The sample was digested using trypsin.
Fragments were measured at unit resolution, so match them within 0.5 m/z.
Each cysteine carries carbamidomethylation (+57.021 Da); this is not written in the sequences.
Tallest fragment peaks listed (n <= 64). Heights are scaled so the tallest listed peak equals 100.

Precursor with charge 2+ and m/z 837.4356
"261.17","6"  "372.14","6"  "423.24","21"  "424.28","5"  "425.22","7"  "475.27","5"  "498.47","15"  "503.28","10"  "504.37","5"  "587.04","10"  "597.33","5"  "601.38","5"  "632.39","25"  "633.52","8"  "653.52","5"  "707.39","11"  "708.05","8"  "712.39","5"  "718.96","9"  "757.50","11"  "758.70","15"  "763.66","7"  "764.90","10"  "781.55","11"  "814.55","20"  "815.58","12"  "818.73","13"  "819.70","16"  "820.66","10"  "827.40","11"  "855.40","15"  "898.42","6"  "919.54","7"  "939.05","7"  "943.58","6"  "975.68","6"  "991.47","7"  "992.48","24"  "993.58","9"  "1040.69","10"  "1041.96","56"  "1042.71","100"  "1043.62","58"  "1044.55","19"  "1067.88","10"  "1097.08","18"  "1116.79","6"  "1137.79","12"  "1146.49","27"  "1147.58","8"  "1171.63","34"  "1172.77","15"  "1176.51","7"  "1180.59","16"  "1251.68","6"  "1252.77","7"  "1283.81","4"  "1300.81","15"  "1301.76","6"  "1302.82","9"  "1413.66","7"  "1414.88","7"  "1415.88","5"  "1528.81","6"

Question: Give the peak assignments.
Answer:
- 423.24: y3
- 814.55: y6
- 1042.71: y8
- 1171.63: y9
- 1300.81: y10
- 1413.66: y11
- 707.39: y11 2+
- 261.17: b2
- 503.28: b4
- 632.39: b5
- 1251.68: b10
- 1283.81: y10-NH3
- 475.27: a4
- 424.28: y3 M+1
- 633.52: b5 M+1
- 815.58: y6 M+1
- 1043.62: y8 M+1
- 1172.77: y9 M+1
- 1301.76: y10 M+1

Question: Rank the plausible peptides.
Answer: FLLEEPMPFFYLK, probability 99%